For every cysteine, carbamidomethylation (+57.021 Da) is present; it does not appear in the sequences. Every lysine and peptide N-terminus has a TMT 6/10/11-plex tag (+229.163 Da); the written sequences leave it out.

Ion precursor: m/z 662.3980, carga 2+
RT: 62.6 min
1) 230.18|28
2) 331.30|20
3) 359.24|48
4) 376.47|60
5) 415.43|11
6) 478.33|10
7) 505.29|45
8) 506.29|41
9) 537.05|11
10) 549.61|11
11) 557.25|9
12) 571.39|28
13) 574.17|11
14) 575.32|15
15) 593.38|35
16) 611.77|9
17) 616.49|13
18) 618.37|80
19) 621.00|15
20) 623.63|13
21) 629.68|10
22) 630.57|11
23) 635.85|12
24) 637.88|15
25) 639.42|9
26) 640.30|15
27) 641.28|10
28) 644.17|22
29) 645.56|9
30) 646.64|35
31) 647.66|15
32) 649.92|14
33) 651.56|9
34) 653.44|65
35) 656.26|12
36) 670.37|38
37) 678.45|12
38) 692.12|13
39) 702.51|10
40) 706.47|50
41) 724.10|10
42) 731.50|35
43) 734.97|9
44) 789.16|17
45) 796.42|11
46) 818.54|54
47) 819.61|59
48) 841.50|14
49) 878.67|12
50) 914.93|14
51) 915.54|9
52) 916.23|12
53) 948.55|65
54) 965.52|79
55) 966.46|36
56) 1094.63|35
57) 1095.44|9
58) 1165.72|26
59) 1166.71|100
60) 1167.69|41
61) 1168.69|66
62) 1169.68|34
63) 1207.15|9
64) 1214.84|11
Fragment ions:
- 376.47: y1+
- 505.29: y2+
- 618.37: y3+
- 731.50: y4+
- 818.54: y5+
- 965.52: y6+
- 359.24: b1+
- 593.38: b3+
- 706.47: b4+
- 819.61: b5+
- 948.55: b6+
- 575.32: b3-H2O+
- 331.30: a1+
- 478.33: a2+
- 678.45: a4+
- 653.44: parent-H2O++
- 966.46: y6+ 13C
Candidates:
1. EFSILEK (confidence 99%)
PTMs: only the fixed ones | Chemical formula: C56[13C]8H104N10[15N]2O17 | Monoisotopic mass: 1322.7851 Da | Precursor error: -2.8 ppm | Explained intensity: 46% | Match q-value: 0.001

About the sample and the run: The sample comes from Mus musculus. The sample: strain: embryonic stem cells; material: cells; extract: CAPTURE2.0 biotin pull-down (biotinylated dCas9 with MIR-targeting sgRNAs). The proteins were cleaved with trypsin. Fragmentation by CID; spectra measured on Orbitrap Eclipse. Fragments were measured at unit resolution, so match them within 0.5 m/z.